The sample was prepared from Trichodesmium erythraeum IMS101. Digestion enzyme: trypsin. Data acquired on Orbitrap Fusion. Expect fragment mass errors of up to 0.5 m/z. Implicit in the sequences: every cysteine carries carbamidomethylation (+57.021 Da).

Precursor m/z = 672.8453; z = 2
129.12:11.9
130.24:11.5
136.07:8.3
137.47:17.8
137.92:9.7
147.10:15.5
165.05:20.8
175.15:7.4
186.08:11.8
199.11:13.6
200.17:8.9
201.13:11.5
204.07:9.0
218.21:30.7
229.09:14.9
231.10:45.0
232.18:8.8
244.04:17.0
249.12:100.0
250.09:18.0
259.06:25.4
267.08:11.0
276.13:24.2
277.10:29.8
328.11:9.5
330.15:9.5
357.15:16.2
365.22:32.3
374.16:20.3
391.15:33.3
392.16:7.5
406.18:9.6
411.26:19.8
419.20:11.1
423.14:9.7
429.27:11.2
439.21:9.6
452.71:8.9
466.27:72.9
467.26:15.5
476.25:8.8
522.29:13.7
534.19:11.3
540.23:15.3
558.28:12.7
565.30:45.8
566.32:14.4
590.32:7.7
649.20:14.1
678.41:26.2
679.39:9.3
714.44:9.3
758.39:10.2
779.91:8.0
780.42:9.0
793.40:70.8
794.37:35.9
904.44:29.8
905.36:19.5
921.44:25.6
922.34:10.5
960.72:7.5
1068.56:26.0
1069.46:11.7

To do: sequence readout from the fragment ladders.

At charge 2+, a precursor m/z of 672.8453 gives a neutral mass of 1343.676 Da.

y series, read from the C-terminus, starting from water plus a proton (19.018):
y1 147.10: +128.08 = K/Q
y2 218.21: +71.11 = A
y3 365.22: +147.01 = F
y4 466.27: +101.05 = T
y5 565.30: +99.03 = V
y6 678.41: +113.11 = L/I
y7 793.40: +114.99 = D
y8 921.44: +128.04 = K/Q
y9 1068.56: +147.12 = F
The gap from the last y ion to the whole peptide (MH+) is 276.12, which corresponds to a gap that fits E + F, or E + M(+15.99), or L/I + Y (order open)

b ions in order from the N-terminus, measured from a proton (1.007):
b2 277.10: +276.09 = a gap that fits E + F, or E + M(+15.99), or L/I + Y (order open)
b ion 780.42: +503.32 = an unresolved gap

The steps fix <gap 276.09>F(K/Q)DLVTFA(K/Q), where a mass stands for residues that they leave open. Mass does not tell L from I, so L stands for either.

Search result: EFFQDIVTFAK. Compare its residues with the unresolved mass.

EF accounts for the 276.09 gap (calc. 276.111).
The whole peptide comes to 1343.676 Da, against 1343.676 measured.

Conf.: 0.99
Fragment matches:
mz,ion
249.12,a2
466.27,y4
793.40,y7
565.30,y5
794.37,y7 M+1
365.22,y3
218.21,y2
277.10,b2
904.44,y8-NH3
678.41,y6
1068.56,y9
921.44,y8
259.06,b2-H2O
905.36,y8-NH3 M+1
147.10,y1
467.26,y4 M+1
566.32,y5 M+1
649.20,b5-H2O
129.12,y1-H2O
1069.46,y9 M+1
201.13,y2-NH3
534.19,b4-H2O
922.34,y8 M+1
406.18,b3-H2O
679.39,y6 M+1
780.42,b6